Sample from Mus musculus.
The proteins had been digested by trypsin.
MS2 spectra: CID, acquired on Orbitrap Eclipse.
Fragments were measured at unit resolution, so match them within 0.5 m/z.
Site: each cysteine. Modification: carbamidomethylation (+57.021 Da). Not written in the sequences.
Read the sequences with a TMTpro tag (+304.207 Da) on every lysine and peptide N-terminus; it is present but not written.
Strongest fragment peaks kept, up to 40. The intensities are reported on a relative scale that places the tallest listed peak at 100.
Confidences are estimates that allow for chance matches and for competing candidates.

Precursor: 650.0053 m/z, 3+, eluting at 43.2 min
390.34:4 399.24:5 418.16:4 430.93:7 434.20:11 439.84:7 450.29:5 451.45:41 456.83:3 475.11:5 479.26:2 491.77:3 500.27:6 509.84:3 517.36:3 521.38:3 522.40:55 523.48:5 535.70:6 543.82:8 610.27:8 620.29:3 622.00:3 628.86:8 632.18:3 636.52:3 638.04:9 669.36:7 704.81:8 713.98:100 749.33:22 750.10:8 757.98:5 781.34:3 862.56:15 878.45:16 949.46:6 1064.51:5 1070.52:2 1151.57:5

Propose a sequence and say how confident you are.
EPMTVSSDQM[+15.9949]AK, confident

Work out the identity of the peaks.
b10++ at 713.98; y2 at 522.40; y1 at 451.45; b5 at 862.56; b1 at 434.20; b10-H2O++ at 704.81; y7++ at 543.82; y3 at 669.36; y6++ at 500.27; b6 at 949.46; y2 isotope at 523.48; y4++ at 399.24; y11++ at 757.98; b8 at 1151.57; y5++ at 456.83